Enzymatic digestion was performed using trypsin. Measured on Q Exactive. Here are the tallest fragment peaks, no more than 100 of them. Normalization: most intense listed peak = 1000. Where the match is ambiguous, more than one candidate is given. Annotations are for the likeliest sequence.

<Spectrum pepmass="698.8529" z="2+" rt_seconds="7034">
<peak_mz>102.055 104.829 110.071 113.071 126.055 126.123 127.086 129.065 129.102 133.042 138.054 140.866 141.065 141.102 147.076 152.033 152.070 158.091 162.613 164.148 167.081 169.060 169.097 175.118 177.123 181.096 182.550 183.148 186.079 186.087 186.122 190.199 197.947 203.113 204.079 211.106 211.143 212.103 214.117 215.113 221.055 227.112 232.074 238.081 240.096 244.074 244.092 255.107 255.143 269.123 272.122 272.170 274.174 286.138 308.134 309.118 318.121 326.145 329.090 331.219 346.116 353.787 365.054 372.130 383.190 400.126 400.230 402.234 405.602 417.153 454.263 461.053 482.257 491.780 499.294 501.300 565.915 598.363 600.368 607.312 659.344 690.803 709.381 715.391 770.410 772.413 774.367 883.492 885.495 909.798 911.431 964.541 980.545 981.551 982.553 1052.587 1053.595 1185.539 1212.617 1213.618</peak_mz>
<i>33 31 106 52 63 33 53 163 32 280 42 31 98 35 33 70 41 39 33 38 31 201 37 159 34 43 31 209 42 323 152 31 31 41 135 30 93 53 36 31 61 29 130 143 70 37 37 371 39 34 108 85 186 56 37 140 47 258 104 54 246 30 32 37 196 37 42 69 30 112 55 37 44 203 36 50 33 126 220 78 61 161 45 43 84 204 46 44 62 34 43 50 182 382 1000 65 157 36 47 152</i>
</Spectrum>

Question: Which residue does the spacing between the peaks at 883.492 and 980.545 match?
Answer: The spacing comes out at 97.053. That corresponds to proline (P), residue mass 97.053.

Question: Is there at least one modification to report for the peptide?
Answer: Yes, the peptide carries carbamidomethylation on C3.

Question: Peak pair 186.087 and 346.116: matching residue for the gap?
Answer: Delta = 160.029; match: cysteine (C) with carbamidomethylation (residue mass 160.031).

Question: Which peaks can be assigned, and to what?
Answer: y1 +R at 175.118 | y2 +P at 272.170 | y3 +Q at 400.230 | y4 +V at 499.294 | y5 +V at 598.363 | y7 +GD at 770.410 | y8 +L at 883.492 | y9 +P at 980.545 | b2 +GQ at 186.087 | b3 +C[+57.0215] at 346.116 | b4 +A at 417.153 | y2-NH3 at 255.143 | b2-NH3 at 169.060 | b3-NH3 at 329.090 | b4-NH3 at 400.126 | a2 at 158.091 | a3 at 318.121 | C(cam) immonium at 133.042

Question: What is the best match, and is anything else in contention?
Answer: GQC[+57.0215]APLGDVVQPR
Match probability: 99%

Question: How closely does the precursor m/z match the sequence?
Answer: theoretical_mz=698.8537; error=-1.2 ppm.

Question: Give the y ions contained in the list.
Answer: y1, y2, y3, y4, y5, y7, y8 and y9.

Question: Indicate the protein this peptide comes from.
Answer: Bm7564 (Bm7564, A0A0H5SEY1), residues 119 to 131 (shared; other genes: 1).